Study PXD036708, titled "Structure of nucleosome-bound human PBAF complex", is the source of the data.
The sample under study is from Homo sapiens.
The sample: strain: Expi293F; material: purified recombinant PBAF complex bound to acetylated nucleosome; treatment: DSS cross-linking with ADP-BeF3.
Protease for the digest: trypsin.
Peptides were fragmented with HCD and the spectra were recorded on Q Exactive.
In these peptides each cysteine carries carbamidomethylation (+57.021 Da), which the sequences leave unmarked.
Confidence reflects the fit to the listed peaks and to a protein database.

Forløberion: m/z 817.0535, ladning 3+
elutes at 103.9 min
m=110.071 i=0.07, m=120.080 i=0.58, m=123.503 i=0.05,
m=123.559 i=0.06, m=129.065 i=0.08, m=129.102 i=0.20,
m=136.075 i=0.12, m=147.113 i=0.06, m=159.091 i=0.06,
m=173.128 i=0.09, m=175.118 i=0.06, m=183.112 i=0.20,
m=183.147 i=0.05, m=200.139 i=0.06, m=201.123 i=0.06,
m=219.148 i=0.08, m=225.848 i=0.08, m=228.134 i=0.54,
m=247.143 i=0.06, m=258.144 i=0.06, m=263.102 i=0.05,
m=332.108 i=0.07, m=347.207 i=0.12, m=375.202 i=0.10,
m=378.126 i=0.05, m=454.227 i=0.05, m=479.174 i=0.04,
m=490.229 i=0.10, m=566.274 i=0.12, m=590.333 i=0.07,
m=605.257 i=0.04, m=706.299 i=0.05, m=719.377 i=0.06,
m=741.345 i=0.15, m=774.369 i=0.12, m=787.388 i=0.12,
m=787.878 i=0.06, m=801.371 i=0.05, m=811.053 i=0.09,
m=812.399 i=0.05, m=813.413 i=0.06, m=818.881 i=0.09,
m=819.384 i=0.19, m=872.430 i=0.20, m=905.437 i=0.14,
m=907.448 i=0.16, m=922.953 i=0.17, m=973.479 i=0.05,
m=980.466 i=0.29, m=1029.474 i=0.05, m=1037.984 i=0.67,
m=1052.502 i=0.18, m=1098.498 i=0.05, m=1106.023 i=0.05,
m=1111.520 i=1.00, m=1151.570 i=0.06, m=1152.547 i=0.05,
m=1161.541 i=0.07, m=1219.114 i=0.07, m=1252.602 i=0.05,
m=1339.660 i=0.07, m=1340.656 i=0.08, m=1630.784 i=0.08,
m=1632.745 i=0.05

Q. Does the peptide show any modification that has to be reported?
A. No, there is none to report.

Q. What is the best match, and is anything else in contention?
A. AGVFDDTLGSFSTVFGEEWKEK
Probability: 99%

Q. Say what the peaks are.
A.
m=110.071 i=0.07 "none", m=120.080 i=0.58 "immonium F", m=123.503 i=0.05 "none",
m=123.559 i=0.06 "none", m=129.065 i=0.08 "b2", m=129.102 i=0.20 "y1-H2O",
m=136.075 i=0.12 "none", m=147.113 i=0.06 "y1", m=159.091 i=0.06 "immonium W",
m=173.128 i=0.09 "int. TV-CO", m=175.118 i=0.06 "none", m=183.112 i=0.20 "int. TV-H2O",
m=183.147 i=0.05 "none", m=200.139 i=0.06 "a3", m=201.123 i=0.06 "int. TV",
m=219.148 i=0.08 "int. VF-CO", m=225.848 i=0.08 "none", m=228.134 i=0.54 "b3",
m=247.143 i=0.06 "int. VF", m=258.144 i=0.06 "y2-H2O", m=263.102 i=0.05 "int. FD",
m=332.108 i=0.07 "int. DDT", m=347.207 i=0.12 "a4", m=375.202 i=0.10 "b4",
m=378.126 i=0.05 "int. FDD", m=454.227 i=0.05 "none", m=479.174 i=0.04 "int. FDDT",
m=490.229 i=0.10 "b5", m=566.274 i=0.12 "none", m=590.333 i=0.07 "y4",
m=605.257 i=0.04 "b6", m=706.299 i=0.05 "b7", m=719.377 i=0.06 "y5",
m=741.345 i=0.15 "y19³⁺", m=774.369 i=0.12 "y20³⁺", m=787.388 i=0.12 "y13²⁺",
m=787.878 i=0.06 "none", m=801.371 i=0.05 "b8-H2O", m=811.053 i=0.09 "precursor-H2O³⁺",
m=812.399 i=0.05 "none", m=813.413 i=0.06 "none", m=818.881 i=0.09 "none",
m=819.384 i=0.19 "b8", m=872.430 i=0.20 "y15²⁺", m=905.437 i=0.14 "y7",
m=907.448 i=0.16 "none", m=922.953 i=0.17 "y16²⁺", m=973.479 i=0.05 "none",
m=980.466 i=0.29 "y17²⁺", m=1029.474 i=0.05 "y18-NH3²⁺", m=1037.984 i=0.67 "y18²⁺",
m=1052.502 i=0.18 "y8", m=1098.498 i=0.05 "none", m=1106.023 i=0.05 "none",
m=1111.520 i=1.00 "y19²⁺", m=1151.570 i=0.06 "y9", m=1152.547 i=0.05 "y20-NH3²⁺",
m=1161.541 i=0.07 "none", m=1219.114 i=0.07 "none", m=1252.602 i=0.05 "y10",
m=1339.660 i=0.07 "y11", m=1340.656 i=0.08 "y11 M+1", m=1630.784 i=0.08 "y14",
m=1632.745 i=0.05 "none"